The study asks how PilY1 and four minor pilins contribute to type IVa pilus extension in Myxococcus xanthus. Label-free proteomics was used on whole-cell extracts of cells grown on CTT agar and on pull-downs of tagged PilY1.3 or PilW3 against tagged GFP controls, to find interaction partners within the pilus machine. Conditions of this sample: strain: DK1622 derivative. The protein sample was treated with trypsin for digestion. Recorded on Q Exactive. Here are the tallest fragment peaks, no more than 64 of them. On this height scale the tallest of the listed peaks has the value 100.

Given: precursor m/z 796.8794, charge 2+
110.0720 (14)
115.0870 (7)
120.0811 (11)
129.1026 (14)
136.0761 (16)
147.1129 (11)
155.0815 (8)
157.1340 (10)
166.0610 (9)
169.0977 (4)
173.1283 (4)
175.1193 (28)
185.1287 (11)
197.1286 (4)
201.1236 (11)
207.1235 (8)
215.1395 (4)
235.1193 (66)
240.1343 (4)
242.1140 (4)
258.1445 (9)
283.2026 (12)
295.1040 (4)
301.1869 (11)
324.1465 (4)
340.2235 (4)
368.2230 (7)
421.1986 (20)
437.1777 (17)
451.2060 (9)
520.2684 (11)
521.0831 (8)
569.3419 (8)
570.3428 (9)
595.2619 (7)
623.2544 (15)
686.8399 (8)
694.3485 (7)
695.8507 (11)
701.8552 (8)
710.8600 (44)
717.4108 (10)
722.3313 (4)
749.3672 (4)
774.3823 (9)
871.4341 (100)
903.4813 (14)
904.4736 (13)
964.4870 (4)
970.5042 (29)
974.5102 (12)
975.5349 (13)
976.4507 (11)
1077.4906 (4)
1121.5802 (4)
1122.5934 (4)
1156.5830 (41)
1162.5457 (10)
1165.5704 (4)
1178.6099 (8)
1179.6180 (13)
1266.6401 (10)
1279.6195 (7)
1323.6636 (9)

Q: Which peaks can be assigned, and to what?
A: {"175.1193": "y1 +R", "774.3823": "y6", "871.4341": "y7 +P", "970.5042": "y8 +V", "1156.5830": "y9 +W", "695.8507": "y11 2+ +PH", "437.1777": "b4", "623.2544": "b5 +W", "722.3313": "b6 +V", "686.8399": "y11-H2O 2+", "595.2619": "a5", "421.1986": "internal-PHW", "520.2684": "internal-PHWV", "110.0720": "imm. H"}

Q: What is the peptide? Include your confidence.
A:
  SDPHWVPPLEMER | 99%

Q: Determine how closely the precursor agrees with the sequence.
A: Compared with the calculated m/z (796.8799), the error amounts to -0.7 ppm.

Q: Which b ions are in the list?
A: b4, b5 and b6.

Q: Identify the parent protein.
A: N-acetyltransferase domain-containing protein (MXAN_3747, Q1D5Z4), residues 42 to 54.